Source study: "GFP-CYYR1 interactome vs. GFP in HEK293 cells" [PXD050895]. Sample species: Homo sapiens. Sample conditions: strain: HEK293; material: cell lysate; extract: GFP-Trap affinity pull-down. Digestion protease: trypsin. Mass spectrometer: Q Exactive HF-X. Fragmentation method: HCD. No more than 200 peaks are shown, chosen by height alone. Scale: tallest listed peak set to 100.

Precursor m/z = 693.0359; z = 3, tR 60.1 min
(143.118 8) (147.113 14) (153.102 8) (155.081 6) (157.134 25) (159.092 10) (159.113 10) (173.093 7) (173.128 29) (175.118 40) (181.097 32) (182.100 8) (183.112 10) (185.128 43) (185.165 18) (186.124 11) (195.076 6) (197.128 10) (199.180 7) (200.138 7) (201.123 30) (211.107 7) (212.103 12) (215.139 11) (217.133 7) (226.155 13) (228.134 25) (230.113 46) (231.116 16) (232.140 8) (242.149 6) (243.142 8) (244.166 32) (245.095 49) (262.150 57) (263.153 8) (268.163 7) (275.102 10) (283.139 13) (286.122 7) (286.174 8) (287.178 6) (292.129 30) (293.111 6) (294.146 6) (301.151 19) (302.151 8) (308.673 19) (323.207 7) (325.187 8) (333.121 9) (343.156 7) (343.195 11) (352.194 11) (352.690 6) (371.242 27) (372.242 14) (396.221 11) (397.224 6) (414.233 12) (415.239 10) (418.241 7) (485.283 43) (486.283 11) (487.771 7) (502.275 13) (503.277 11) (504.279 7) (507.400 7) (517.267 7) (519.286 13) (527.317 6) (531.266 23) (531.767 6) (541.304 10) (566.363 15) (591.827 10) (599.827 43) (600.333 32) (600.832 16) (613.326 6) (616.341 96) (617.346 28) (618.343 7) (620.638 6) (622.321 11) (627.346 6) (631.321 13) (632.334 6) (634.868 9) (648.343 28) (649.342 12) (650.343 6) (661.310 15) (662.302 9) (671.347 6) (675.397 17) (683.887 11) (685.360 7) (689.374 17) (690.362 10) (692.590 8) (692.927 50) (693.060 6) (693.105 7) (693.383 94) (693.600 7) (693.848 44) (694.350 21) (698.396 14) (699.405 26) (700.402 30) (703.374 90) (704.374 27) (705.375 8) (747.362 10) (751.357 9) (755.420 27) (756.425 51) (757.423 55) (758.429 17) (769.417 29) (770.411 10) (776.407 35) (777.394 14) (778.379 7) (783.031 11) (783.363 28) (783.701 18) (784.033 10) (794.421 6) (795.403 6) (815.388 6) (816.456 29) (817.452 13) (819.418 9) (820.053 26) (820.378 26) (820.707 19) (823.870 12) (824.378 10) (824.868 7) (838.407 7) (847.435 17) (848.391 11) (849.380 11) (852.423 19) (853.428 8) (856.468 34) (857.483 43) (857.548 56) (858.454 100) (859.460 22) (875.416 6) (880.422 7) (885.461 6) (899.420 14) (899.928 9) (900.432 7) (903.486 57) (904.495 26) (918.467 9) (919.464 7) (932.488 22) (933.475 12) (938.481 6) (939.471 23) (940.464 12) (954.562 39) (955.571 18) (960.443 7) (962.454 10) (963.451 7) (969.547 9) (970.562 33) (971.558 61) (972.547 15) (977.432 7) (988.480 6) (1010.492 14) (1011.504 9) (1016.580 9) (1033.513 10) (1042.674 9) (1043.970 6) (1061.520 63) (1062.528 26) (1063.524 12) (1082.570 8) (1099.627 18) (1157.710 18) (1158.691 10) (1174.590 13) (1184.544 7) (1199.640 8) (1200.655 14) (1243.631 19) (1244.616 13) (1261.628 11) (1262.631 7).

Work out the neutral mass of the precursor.
From (m/z − 1.00728) × 3 we get 2076.086 Da.

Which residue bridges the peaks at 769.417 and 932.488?
The step is 163.071; tyrosine (Y) has residue mass 163.063 and matches it.

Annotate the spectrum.
| m/z | ion |
|---|---|
| 175.118 | y1 |
| 185.165 | a2 |
| 262.150 | y2 |
| 263.153 | y2 13C |
| 308.673 | y6 2+ |
| 352.194 | y7 2+ |
| 418.241 | y4 |
| 519.286 | y5 |
| 531.266 | b9 2+ |
| 531.767 | b9 2+ 13C |
| 613.326 | b5 |
| 616.341 | y6 |
| 617.346 | y6 13C |
| 622.321 | b11-H2O 2+ |
| 631.321 | b11 2+ |
| 685.360 | y7-H2O |
| 703.374 | y7 |
| 704.374 | y7 13C |
| 705.375 | y7 13C2 |
| 769.417 | b7 |
| 816.456 | y8 |
| 817.452 | y8 13C |
| 903.486 | y9 |
| 904.495 | y9 13C |
| 932.488 | b8 |
| 1016.580 | y10 |
| 1061.520 | b9 |
| 1062.528 | b9 13C |
| 1063.524 | b9 13C2 |
| 1174.590 | b10 |
| 1243.631 | b11-H2O |
| 1244.616 | b11-NH3 |
| 1261.628 | b11 |
| 1262.631 | b11 13C |

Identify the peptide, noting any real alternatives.
VIDREGVYEISLSPTGVSR (99%)
Another precursor seems to contribute: LATQLTGPVMPVR, 2+, precursor 691.89. Ions: b2 185.128, b3 286.174, y3 371.242, b4 414.233, y4 502.275, b5 527.317, y6 698.396, y7 755.420, y8 856.468, y9 969.547